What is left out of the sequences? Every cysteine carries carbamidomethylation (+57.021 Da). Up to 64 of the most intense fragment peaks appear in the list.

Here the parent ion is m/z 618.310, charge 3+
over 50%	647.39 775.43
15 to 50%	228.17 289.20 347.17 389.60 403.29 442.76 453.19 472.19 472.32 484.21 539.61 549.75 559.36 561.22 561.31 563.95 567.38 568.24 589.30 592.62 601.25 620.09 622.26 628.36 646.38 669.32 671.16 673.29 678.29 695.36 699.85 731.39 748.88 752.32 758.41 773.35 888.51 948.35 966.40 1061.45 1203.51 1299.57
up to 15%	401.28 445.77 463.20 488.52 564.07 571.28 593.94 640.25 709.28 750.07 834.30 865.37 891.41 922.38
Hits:
#1 FAQEICDTIESSALLR [secure, 99%]
Chemical formula: C79H129N21O28S
Monoisotopic mass: 1851.9037 Da
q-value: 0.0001
Residues whose order the peaks leave open: F1-Q3, E4-I5, C6-T8, L14-R16
Assignments: y7 775.43, y7-NH3 758.41, y6 646.38, b9-NH3 1061.45, y8 888.51, b5 589.30, b3 347.17, y4 472.32, y5 559.36, b5-H2O 571.28, y3 401.28

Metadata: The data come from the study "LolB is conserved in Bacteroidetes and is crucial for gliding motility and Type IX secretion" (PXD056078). The sample was prepared from Flavobacterium johnsoniae. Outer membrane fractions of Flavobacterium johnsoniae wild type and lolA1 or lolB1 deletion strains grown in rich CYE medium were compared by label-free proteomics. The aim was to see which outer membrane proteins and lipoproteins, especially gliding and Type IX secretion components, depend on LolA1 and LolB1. The protease used was trypsin. The mass spectrometer was timsTOF Pro.